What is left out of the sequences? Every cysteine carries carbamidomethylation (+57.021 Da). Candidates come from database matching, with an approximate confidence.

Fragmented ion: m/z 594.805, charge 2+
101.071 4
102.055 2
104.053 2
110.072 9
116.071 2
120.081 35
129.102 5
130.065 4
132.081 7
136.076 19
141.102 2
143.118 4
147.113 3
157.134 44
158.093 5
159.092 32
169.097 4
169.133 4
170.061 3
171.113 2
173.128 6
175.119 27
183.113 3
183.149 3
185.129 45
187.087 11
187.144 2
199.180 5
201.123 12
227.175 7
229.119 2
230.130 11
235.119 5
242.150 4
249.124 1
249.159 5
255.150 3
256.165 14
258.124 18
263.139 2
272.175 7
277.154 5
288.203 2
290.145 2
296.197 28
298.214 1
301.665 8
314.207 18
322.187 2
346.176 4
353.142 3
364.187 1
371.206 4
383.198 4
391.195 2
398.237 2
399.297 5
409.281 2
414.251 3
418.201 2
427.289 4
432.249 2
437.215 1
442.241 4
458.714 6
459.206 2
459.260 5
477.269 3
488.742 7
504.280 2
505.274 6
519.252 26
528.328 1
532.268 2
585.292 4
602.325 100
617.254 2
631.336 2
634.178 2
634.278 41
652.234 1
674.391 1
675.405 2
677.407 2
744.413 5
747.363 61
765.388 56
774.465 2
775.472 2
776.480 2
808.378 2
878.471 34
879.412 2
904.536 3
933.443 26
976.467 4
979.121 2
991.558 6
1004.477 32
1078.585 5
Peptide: ALAWLDTQDR - 0.99
PTMs: none
Formula: C52H81N15O17
Intensity explained: 40%
Cleavages seen: 8 of 9
Protein match: Aldehyde dehydrogenase family 16 member A1 (ALDH16A1, Q8IZ83)
Position in protein: 29-38
Measured neutral mass: 1187.595 Da
Residues the ladder does not order: A1-L2
What each peak is:
mz,ion
175.119,y1
290.145,y2
418.201,y3
519.252,y4
634.278,y5
747.363,y6
933.443,y7
1004.477,y8
185.129,b2
256.165,b3
442.241,b4
158.093,y1-NH3
617.254,y5-NH3
458.714,y7-NH3++
157.134,a2
414.251,a4
371.206,int(LAW)
101.071,imm Q
159.092,imm W

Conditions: Sample from Homo sapiens. The sample: method: Q Exactive, LC-MS/MS. Frag. method: HCD.